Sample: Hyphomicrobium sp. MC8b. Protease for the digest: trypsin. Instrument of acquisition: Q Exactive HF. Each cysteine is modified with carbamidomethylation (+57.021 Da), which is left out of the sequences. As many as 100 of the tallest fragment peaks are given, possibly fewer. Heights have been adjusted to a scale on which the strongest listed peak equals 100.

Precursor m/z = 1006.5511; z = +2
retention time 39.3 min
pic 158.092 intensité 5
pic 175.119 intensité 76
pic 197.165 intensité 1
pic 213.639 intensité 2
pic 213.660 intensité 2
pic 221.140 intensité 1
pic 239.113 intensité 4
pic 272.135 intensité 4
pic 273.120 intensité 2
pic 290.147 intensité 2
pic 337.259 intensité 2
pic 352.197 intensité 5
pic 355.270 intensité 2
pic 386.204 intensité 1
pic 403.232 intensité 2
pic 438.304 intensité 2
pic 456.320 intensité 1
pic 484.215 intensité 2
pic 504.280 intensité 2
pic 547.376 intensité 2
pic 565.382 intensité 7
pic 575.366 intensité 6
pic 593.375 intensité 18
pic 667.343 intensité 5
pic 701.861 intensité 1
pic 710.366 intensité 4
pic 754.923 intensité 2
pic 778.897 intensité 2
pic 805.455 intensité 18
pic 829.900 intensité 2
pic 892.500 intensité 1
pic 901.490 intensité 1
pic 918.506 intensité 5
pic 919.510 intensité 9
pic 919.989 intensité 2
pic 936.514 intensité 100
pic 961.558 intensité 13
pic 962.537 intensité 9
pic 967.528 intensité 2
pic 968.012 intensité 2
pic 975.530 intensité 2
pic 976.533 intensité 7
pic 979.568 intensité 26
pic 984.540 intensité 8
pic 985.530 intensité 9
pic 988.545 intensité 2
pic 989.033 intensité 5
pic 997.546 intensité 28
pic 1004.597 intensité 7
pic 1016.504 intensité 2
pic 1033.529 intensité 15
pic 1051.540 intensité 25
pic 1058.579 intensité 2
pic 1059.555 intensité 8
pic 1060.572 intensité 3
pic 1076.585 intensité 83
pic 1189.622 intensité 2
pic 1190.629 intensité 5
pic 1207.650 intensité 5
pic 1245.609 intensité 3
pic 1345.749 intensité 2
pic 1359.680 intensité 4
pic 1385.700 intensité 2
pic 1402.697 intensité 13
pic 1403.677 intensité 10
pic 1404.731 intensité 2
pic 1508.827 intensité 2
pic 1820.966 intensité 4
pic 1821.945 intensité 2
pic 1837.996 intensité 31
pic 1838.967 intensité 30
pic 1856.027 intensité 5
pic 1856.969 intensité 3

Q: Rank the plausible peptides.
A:
1) KLLTHPDRN(deam)GIVYTLDR, near certain

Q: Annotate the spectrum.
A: y1-NH3 (158.09), y1 (175.12), int. TH (239.11), y2-H2O (272.14), y2-NH3 (273.12), y2 (290.15), b3-H2O (337.26), int. LTH (352.20), b3 (355.27), y3-NH3 (386.20), y3 (403.23), b4-H2O (438.30), b4 (456.32), int. PDRN(deam) (484.22), y4 (504.28), a5 (565.38), b5-H2O (575.37), b5 (593.38), y5 (667.34), y12-NH3 2+ (701.86), y12 2+ (710.37), b13 2+ (754.92), y13 2+ (778.90), b7 (805.46), y8-H2O (918.51), b16 2+ (919.51), y8 (936.51), b8 (961.56), precursor-H2O 2+ (997.55), y9-H2O (1033.53), y9 (1051.54), b9-H2O (1058.58), b9-NH3 (1059.56), b9 (1076.59), y10-H2O (1189.62), y10-NH3 (1190.63), y10 (1207.65), b12 (1345.75), y12-NH3 (1402.70), b13 (1508.83), b16-NH3 (1820.97), b16 (1838.00)

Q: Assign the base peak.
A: m/z 936.514 corresponds to y8, i.e. the last 8 residues (GIVYTLDR), charge 1+.

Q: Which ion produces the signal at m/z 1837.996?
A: m/z 1837.996: b16, the first 16 residues (KLLTHPDRNGIVYTLD), charge 1+.

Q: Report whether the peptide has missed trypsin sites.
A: The peptide has 2, after K1 and R8.